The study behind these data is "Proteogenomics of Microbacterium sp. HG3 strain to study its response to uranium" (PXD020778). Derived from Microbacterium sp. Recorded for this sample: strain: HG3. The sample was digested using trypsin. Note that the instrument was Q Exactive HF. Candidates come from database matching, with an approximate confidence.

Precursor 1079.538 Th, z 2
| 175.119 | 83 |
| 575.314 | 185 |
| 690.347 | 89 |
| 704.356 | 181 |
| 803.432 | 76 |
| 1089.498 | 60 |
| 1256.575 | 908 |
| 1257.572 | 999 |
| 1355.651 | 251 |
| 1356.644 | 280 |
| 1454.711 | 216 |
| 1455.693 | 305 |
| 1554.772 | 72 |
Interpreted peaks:
- y1 +R, 175.12
- y5, 575.31
- y6 +D, 690.35
- y12, 1256.58
- y13 +V, 1355.65
- y14 +V, 1454.71
- b7, 704.36
- b8 +V, 803.43
- y12 13C, 1257.57
- y13 13C, 1356.64
Putative peptide: FGLTDAVVVPAPEGDDGTLER
Conf.: 0.90
Modified residues: none
Theoretical neutral mass: 2157.0590 Da
Backbone bonds with an ion: 6 of 20